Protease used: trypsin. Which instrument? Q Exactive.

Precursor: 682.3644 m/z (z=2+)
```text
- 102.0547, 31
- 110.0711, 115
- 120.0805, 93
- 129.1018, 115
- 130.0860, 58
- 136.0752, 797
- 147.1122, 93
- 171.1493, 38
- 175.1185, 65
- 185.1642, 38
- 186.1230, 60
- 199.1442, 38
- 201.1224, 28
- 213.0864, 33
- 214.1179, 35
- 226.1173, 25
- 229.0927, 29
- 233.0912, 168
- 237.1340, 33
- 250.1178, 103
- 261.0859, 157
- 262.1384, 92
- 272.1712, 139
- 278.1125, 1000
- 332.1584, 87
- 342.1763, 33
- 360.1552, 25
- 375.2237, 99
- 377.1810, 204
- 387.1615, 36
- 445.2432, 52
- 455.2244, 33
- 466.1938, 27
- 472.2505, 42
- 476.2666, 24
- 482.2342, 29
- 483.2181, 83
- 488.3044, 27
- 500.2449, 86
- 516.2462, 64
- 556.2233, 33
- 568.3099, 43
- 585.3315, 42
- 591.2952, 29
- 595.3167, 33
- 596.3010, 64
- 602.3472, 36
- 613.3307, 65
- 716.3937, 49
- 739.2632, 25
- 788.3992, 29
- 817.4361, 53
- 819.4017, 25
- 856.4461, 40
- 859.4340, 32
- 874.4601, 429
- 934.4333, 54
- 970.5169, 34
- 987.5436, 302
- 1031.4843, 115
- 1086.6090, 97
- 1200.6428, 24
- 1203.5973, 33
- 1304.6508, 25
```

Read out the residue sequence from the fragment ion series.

At charge 2+, a precursor m/z of 682.3644 gives a neutral mass of 1362.714 Da.

y fragments, read from the C-terminus, starting with one water and one proton (19.018):
y1 147.1122: +128.0944 = K
y2 262.1384: +115.0262 = D
y3 375.2237: +113.0853 = L/I
y4 488.3044: +113.0807 = L/I
y5 602.3472: +114.0428 = N
y6 716.3937: +114.0465 = N
y7 817.4361: +101.0424 = T
y8 874.4601: +57.0240 = G
y9 987.5436: +113.0835 = L/I
y10 1086.6090: +99.0654 = V
y11 1200.6428: +114.0338 = N
The whole peptide (MH+) lies 163.08 above the last y ion, matching Y

b series from the N-terminal end, starting value H+ (1.007):
b2 278.1125: +277.1052 = maybe N + Y; order not shown
b3 377.1810: +99.0685 = V

For the matched peptide, YNVLGTNNIIDK, the calculated mass is 1362.714 Da. The ladders do not distinguish L from I.

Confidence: 99%
Fragment annotation: 147.11 -> y1 +K; 262.14 -> y2 +D; 375.22 -> y3 +I; 488.30 -> y4 +I; 602.35 -> y5 +N; 716.39 -> y6 +N; 817.44 -> y7 +T; 874.46 -> y8 +G; 987.54 -> y9 +L; 1086.61 -> y10 +V; 1200.64 -> y11 +N; 278.11 -> b2 +YN; 377.18 -> b3 +V; 129.10 -> y1-H2O; 130.09 -> y1-NH3; 856.45 -> y8-H2O; 970.52 -> y9-NH3; 261.09 -> b2-NH3; 360.16 -> b3-NH3; 472.25 -> b4-H2O; 250.12 -> a2; 186.12 -> int. NV-CO; 214.12 -> int. NV; 229.09 -> int. NN; 342.18 -> int. NNI; 387.16 -> int. GTNN; 136.08 -> Y immonium
Probable co-eluting peptide: IGYPDEVDLESK [z=2] - 476.27 -> y4; 591.30 -> y5; 819.40 -> y7; 934.43 -> y8; 1031.48 -> y9